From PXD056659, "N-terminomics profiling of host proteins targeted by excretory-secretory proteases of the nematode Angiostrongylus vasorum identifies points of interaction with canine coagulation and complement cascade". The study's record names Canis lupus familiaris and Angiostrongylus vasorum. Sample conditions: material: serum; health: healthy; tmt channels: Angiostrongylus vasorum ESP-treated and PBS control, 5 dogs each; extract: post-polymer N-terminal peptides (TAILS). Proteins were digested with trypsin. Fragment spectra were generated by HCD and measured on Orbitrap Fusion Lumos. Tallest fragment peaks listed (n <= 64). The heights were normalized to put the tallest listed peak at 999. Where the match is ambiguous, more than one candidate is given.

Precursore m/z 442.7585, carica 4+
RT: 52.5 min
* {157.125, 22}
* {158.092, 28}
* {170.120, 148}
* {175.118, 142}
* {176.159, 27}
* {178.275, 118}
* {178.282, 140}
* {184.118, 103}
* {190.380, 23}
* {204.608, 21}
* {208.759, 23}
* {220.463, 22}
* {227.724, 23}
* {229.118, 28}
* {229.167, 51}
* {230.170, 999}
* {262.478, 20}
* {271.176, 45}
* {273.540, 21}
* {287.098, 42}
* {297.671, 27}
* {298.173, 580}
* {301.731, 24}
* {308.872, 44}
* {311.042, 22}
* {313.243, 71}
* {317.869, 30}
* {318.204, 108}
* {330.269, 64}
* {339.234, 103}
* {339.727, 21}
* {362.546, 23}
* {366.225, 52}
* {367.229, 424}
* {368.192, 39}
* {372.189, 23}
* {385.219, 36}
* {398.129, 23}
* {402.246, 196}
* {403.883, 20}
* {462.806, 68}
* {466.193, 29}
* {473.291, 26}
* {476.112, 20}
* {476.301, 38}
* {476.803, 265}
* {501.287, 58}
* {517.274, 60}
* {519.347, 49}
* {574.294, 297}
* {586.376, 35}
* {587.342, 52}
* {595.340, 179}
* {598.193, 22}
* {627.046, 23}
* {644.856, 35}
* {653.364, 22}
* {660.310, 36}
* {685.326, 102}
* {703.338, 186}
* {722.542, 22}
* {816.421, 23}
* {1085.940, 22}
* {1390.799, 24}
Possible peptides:
* [TMT6plex]-HLDK[TMT6plex]LEGDNLR, probability 99%
Modified residues: a TMT 6/10/11-plex tag on the N-terminus and a TMT 6/10/11-plex tag on K4; Formula: C71[13C]8H132N20[15N]2O23; Calculated monoisotopic mass: 1767.0045 Da; Share of listed intensity explained: 72%; Bonds covered: 9 of 10; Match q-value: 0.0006; From protein: Complement C3 (C3, A0A8C0NYP3); Position in protein: 1248-1258; Termini: one end was not made by the enzyme; Order taken from the database: N9-L10
What each peak is: 175.118: y1, 402.246: y3, 517.274: y4, 574.294: y5, 703.338: y6, 816.421: y7, 587.342: y8++, 644.856: y9++, 367.229: b1, 184.118: b1++, 595.340: b3, 298.173: b3++, 476.803: b4++, 318.204: b4+++, 158.092: y1-NH3, 271.176: y2-NH3, 385.219: y3-NH3, 685.326: y6-H2O, 339.234: a1, 229.118: internal-LD, 287.098: internal-GDN, 473.291: internal-DK[TMT6plex], 586.376: internal-LDK[TMT6plex], 230.170: whole tag